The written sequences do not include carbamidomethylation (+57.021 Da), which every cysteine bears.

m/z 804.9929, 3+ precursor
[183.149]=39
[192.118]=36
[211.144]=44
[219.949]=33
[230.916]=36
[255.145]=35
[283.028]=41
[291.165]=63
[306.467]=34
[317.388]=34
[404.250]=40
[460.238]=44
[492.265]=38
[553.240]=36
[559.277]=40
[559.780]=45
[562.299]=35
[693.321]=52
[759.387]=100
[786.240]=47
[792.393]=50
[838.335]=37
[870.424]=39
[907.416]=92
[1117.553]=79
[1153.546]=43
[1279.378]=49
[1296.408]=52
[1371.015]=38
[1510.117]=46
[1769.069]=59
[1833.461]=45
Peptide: DKDTDCCGDNDPIDVCEIGSK [fairly confident]
Mods: only the fixed ones; Formula: C93H149N27O42S3; Mass error: +2.2 ppm; Cleavages seen: 6 of 20; Organism: Sparus aurata; Neutral mass: 2411.957 Da
Labelled peaks: y3 +GSK 291.165 | y4 +I 404.250 | y6 +CE 693.321 | y7 +V 792.393 | y8 +D 907.416 | y10 +PI 1117.553 | y10²⁺ 559.277 | b11 1296.408 | b11-NH3 1279.378 | y10²⁺ 13C 559.780

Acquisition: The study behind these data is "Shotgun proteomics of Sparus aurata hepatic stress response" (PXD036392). In terms of species, the sample is from Sparus aurata. Experimental condition: material: liver; trial: net handling; time: 45 days. The peptides result from digestion with trypsin. Instrument for these spectra: Q Exactive.